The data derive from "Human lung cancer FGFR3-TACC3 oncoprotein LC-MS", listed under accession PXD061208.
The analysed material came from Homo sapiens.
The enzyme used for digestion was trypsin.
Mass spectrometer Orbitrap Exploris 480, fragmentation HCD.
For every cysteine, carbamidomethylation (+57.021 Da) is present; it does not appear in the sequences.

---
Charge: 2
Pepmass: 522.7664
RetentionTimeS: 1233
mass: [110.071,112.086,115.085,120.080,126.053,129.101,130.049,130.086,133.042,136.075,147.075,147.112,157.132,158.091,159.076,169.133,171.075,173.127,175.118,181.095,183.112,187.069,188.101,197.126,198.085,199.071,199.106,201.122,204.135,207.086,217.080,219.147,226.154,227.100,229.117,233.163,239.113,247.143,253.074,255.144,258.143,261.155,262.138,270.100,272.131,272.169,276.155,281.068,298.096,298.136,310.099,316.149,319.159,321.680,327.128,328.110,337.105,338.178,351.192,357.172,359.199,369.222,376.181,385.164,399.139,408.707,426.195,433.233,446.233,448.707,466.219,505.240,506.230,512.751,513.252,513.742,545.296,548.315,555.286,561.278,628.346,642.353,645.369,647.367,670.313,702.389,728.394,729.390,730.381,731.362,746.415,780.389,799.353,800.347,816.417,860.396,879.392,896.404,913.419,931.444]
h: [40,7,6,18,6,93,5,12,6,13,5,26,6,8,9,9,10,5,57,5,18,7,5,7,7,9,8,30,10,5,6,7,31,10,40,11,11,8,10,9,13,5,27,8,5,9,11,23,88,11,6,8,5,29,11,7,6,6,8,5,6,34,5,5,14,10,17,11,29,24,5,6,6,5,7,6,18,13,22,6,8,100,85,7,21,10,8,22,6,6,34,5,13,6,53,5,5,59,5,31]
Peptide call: LDSSPVSSPR
Reliability: 99%
Chemical formula: C43H73N13O17
Calculated monoisotopic mass: 1043.5247 Da
Mass error: -6.2 ppm
Matched intensity: 29%
Backbone bonds with an ion: 9 of 9
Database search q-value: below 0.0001
Species: Homo sapiens
Order not fixed by the main ion series: none
Labelled peaks: 175.118 y1, 272.169 y2, 359.199 y3, 446.233 y4, 545.296 y5, 642.353 y6, 321.680 y6 2+, 729.390 y7, 816.417 y8, 408.707 y8 2+, 931.444 y9, 229.117 b2, 316.149 b3, 158.091 y1-NH3, 255.144 y2-NH3, 298.136 b3-H2O, 201.122 a2, 112.086 Imm-R-NH3
Another precursor seems to contribute: QSEVPKPEDGEPPR/3 at m/z 522.25, with 369.222 y3, 555.286 y5, 670.313 y6, 799.353 y7, 896.404 y8